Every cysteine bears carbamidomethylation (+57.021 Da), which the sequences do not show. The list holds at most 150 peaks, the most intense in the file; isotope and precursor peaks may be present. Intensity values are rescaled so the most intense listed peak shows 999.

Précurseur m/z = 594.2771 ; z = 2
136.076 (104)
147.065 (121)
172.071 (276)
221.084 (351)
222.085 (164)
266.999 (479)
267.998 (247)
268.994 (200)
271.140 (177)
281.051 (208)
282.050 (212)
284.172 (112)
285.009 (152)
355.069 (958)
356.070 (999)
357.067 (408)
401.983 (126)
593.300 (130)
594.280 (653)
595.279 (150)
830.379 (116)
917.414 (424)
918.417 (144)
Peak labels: 284.172 y2; 830.379 y7; 917.414 y8; 172.071 b2; 271.140 b3; 594.280 precursor^2; 918.417 y8 M+1
Hits:
#1 NGVSCGSLEHK, uncertain, 45%
#2 NGVSCGSIEHK, uncertain, 45%
Mass alone cannot separate the I and L versions.
Precursor neutral mass: 1186.540 Da

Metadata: Recorded for this sample: material: biological traces on historical clothing; extract: SDS-PAGE single band, trypsin digest. The protease used was trypsin. The experiment used Orbitrap Astral as its mass spectrometer.